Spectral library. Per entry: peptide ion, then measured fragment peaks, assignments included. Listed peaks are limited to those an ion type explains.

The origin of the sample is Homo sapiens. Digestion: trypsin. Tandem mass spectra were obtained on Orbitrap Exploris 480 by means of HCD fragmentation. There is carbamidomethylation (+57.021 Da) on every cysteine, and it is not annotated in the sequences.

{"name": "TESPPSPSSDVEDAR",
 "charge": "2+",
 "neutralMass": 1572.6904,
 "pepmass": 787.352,
 "peak_list": [[175.119, 0.07, "y1"], [231.098, 0.08, "b2"], [246.157, 0.19, "y2"], [282.145, 0.07, "internal-SPP"], [580.263, 0.07, "y11^2"], [628.792, 1.00, "y12^2"], [672.306, 0.09, "y13^2"], [778.352, 0.06, "precursor-18^2"], [975.438, 0.26, "y9"], [1062.472, 0.08, "y10"], [1159.523, 0.36, "y11"], [1256.571, 0.09, "y12"]]}
Assignment confidence: 99%

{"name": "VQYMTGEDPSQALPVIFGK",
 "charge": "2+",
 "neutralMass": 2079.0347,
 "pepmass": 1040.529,
 "peak_list": [[197.129, 0.07, "internal-PV"], [200.140, 0.05, "a2"], [204.135, 0.21, "y2"], [211.108, 0.12, "b2-17"], [228.135, 0.77, "b2"], [292.130, 0.04, "internal-QY"], [310.213, 0.07, "internal-LPV"], [351.203, 0.43, "y3"], [384.189, 0.06, "internal-PSQA"], [391.198, 0.48, "b3"], [396.159, 0.07, "internal-YMT"], [403.146, 0.09, "internal-TGED"], [464.288, 0.21, "y4"], [497.274, 0.09, "internal-PSQAL"], [522.240, 0.05, "b4"], [660.409, 1.00, "y6"], [773.493, 0.17, "y7"], [844.532, 0.12, "y8"], [924.377, 0.06, "b8"], [1156.675, 0.62, "y11"], [1271.702, 0.22, "y12"], [1307.557, 0.05, "b12"], [1400.740, 0.07, "y13"], [1420.647, 0.05, "b13"], [1457.765, 0.28, "y14"], [1558.813, 0.27, "y15"], [1689.864, 0.11, "y16"], [1852.923, 0.09, "y17"]]}
Assignment confidence: 99%